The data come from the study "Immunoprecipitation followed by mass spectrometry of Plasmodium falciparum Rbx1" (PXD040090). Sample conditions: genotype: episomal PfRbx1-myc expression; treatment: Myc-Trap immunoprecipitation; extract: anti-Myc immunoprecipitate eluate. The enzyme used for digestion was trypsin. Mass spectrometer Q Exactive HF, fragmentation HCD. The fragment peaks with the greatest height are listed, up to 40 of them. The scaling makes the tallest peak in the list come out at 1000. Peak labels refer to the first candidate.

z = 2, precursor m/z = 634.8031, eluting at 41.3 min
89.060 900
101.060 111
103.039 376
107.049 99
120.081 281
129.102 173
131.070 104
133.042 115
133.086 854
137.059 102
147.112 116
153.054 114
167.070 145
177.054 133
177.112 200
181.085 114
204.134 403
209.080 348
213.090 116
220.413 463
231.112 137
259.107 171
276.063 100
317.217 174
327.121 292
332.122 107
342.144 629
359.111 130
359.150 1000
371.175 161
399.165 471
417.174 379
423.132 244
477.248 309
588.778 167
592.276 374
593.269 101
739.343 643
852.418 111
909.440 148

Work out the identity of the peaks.
147.112 = y1 +K; 204.134 = y2 +G; 317.217 = y3 +L; 477.248 = y4 +C(+57.02); 592.276 = y5 +D; 739.343 = y6 +F; 852.418 = y7 +L; 909.440 = y8 +G; 259.107 = b2 +(-17.03)-QF; 417.174 = b4 +TG; 129.102 = y1-18; 342.144 = b3-18; 399.165 = b4-18; 231.112 = a2; 423.132 = int FDC(+57.02); 120.081 = immonium F; 133.042 = immonium C(cam)

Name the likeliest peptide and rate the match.
(-17.03)-QFTGLFDC(+57.02)LGK 99%

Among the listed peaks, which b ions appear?
b2 and b4.

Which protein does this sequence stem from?
ADP/ATP translocase (Q25692), residues 154 to 164.

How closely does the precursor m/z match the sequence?
The m/z should be 634.8026 in theory, so the error is +0.7 ppm.